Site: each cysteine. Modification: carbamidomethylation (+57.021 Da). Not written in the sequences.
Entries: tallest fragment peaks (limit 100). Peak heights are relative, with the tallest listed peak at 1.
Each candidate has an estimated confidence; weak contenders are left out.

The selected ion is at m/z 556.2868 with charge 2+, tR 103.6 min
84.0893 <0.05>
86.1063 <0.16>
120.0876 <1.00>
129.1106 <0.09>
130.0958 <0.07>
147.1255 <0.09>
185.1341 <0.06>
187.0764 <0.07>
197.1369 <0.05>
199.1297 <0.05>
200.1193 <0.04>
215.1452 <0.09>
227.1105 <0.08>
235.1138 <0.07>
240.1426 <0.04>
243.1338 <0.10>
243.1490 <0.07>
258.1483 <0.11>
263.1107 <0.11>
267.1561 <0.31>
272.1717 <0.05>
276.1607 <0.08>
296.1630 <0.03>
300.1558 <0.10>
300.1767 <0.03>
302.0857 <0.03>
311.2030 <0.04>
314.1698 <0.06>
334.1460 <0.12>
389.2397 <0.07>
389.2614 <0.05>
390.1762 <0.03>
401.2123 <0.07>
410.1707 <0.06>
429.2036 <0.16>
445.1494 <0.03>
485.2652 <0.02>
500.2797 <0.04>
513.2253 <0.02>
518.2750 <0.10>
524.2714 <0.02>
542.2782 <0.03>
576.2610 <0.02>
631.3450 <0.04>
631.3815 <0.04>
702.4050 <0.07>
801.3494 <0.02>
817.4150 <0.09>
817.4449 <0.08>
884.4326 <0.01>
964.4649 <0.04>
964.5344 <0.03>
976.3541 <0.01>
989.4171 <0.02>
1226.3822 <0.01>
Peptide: FFDALELEK
Est. probability: 0.99
Mods: none; Error: -0.6 ppm; Share of listed intensity explained: 34%; Observed mass: 1110.559 Da; Order not fixed by the main ion series: E8-K9
Matched peaks: 276.1607 = y2 | 389.2397 = y3 | 518.2750 = y4 | 631.3815 = y5 | 702.4050 = y6 | 817.4449 = y7 | 964.4649 = y8 | 410.1707 = b3 | 258.1483 = y2-H2O | 500.2797 = y4-H2O | 576.2610 = b5-H2O | 267.1561 = a2 | 296.1630 = internal ALE-H2O | 300.1558 = internal DAL | 314.1698 = internal ALE | 334.1460 = internal FDA | 429.2036 = internal DALE | 485.2652 = internal LELE

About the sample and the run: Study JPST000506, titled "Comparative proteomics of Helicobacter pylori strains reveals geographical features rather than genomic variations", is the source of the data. Recorded for this sample: organism: Helicobacter pylori. The protein sample was treated with trypsin for digestion.